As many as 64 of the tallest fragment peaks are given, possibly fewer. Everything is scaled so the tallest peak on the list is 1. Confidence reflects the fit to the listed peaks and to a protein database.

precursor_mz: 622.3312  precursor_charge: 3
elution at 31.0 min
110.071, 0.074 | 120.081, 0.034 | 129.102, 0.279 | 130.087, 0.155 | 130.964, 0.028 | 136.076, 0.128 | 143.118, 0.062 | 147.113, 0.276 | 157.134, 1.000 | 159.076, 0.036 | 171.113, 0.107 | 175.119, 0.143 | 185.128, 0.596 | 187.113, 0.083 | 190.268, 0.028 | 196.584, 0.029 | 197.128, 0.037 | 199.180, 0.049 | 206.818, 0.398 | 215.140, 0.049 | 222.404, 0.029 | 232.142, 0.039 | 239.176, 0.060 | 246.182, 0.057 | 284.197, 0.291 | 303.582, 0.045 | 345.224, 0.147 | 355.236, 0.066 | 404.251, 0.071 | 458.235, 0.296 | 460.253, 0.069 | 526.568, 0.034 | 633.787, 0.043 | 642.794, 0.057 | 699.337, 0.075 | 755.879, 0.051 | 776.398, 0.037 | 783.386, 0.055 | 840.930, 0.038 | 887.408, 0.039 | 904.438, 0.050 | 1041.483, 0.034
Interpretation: AIVAILENHQQEDGTVK
Chance of being right: 0.99
Not ruled out: none
Elemental formula: C80H133N23O28
Monoisotopic mass: 1863.9690 Da
Error: +1.5 ppm
Backbone bonds with an ion: 9 of 16
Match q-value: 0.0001
Source protein: Serine--tRNA ligase (serS, Q8U1K2)
Taxon: Pyrococcus furiosus
Neutral mass: 1863.972 Da
Residues whose order the peaks leave open: A1-I2, E7-H9, Q10-D13, G14-T15
Assignments: 110.071 = Imm-H; 129.102 = y_1-H2O; 130.087 = y_1-NH3; 143.118 = internal VA-CO; 147.113 = y_1; 157.134 = a_2; 159.076 = internal GT; 171.113 = internal VA; 185.128 = b_2; 246.182 = y_2; 284.197 = b_3; 355.236 = b_4; 404.251 = y_4; 633.787 = y_11-H2O^2; 642.794 = y_11^2; 699.337 = y_12^2; 755.879 = y_13^2; 840.930 = y_15^2; 887.408 = y_8-NH3; 904.438 = y_8

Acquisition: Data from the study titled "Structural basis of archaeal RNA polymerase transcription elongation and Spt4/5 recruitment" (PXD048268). Sampled organism(s): Pyrococcus furiosus. Structure-function study of archaeal RNA polymerase and Spt4/5 in Pyrococcus furiosus. Affinity purification-mass spectrometry compared His-tagged RNA polymerase (rpoD-tagged strain) pulldowns with a His-tag-only control strain to identify interacting proteins, four replicates each. Sample conditions: material: His-tag affinity eluate from cell lysate; genotype: His-tagged rpoD (RNA polymerase subunit D); treatment: pulldown bait: His-tagged RNA polymerase; time: 12 hours growth; medium: half-strength SME with yeast extract, peptone, pyruvate; setting: 95 °C, anaerobic. The digesting enzyme was trypsin. Instrument used: Q Exactive HF.